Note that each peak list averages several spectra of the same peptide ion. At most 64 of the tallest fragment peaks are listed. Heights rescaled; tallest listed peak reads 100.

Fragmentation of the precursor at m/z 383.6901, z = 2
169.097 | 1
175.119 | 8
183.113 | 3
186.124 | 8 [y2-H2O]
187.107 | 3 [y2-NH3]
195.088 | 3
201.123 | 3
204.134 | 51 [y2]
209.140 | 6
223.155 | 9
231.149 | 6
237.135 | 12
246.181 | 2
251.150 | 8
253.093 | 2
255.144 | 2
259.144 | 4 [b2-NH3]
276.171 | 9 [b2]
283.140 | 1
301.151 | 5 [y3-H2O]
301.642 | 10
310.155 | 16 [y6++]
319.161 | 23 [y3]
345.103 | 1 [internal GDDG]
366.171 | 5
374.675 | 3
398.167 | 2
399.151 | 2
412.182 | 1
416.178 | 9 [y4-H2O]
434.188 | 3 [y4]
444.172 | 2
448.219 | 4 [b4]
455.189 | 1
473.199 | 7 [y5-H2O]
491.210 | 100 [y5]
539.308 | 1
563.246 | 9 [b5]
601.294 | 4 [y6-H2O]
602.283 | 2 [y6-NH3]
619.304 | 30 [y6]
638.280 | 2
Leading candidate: FKGDDGK
Posterior probability: 0.99
Could also be: -
PTMs: none | Molecular formula: C33H51N9O12 | Theoretical neutral mass: 765.3657 Da | Bonds covered: 5 of 6 | Source protein: NADP-dependent 3-hydroxy acid dehydrogenase YdfG (ydfG, P39831) | Protein positions: 190-196

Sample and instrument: The specimen is from Escherichia coli. Fragmentation | HCD.